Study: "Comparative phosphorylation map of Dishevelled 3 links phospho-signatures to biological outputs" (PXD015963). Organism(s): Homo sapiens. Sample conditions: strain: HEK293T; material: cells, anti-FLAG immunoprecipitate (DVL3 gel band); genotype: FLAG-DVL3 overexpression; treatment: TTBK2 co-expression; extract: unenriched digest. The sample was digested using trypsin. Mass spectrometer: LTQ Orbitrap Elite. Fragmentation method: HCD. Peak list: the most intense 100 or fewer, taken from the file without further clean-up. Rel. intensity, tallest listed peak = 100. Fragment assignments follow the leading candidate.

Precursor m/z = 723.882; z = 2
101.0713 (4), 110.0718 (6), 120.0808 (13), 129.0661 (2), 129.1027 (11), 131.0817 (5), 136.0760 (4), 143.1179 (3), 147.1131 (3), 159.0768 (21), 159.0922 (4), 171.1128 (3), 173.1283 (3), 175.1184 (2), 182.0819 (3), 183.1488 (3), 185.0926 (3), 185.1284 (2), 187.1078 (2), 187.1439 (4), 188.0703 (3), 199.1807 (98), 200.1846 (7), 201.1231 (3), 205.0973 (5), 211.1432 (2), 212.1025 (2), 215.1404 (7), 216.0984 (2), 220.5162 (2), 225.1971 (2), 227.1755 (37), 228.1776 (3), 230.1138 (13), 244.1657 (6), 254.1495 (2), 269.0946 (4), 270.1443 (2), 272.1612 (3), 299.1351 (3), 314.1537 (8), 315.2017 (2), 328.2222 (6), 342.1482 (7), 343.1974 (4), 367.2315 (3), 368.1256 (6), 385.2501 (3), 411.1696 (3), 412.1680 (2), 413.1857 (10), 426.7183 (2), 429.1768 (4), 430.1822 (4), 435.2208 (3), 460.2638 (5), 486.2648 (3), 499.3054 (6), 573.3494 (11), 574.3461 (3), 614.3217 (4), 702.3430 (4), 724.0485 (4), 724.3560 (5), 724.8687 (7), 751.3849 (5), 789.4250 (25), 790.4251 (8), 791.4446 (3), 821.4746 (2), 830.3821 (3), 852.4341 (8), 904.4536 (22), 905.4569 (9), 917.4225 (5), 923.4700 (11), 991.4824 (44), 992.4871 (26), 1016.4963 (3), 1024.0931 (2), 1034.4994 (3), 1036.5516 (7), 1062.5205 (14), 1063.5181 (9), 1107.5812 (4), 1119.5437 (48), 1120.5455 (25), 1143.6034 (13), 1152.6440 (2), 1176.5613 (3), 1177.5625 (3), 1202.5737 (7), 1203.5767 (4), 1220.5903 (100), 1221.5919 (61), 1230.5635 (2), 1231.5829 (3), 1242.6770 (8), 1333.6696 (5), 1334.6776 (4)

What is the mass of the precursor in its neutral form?
In daltons, 1445.749, from (m/z − 1.00728) × 2.

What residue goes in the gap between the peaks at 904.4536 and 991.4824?
Peak-to-peak difference 87.0288; matches serine (S), residue mass 87.0320.

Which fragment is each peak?
205.0973 y1 +W, 460.2638 y3 +RV, 573.3494 y4 +L, 789.4250 y6 +SE, 904.4536 y7 +D, 991.4824 y8 +S, 1062.5205 y9 +A, 1119.5437 y10 +G, 1220.5903 y11 +T, 1333.6696 y12 +I, 227.1755 b2 +LI, 328.2222 b3 +T, 385.2501 b4 +G, 1143.6034 b11, 1242.6770 b12 +V, 1202.5737 y11-H2O, 367.2315 b4-H2O, 199.1807 a2, 101.0713 GA-CO internal, 129.0661 GA internal, 131.0817 TG-CO internal, 159.0768 TG internal, 187.1439 IT-CO internal, 212.1025 TGA-H2O internal, 215.1404 IT internal, 216.0984 GAS internal, 230.1138 TGA internal, 254.1495 ITG-H2O internal, 272.1612 ITG internal, 343.1974 ITGA internal, 486.2648 SELR internal, 159.0922 imm. W, 200.1846 a2 isotope, 228.1776 b2 isotope, 790.4251 y6 isotope, 905.4569 y7 isotope, 992.4871 y8 isotope, 1063.5181 y9 isotope, 1120.5455 y10 isotope, 1203.5767 y11-H2O isotope, 1221.5919 y11 isotope, 1334.6776 y12 isotope

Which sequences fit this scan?
LITGASDSELRVW (prob. 0.99)

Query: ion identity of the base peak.
The ion y11 gives the peak at m/z 1220.5903; it corresponds to the last 11 residues (TGASDSELRVW), charge 1+.

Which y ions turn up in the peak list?
y1, y3, y4, y6, y7, y8, y9, y10, y11 and y12.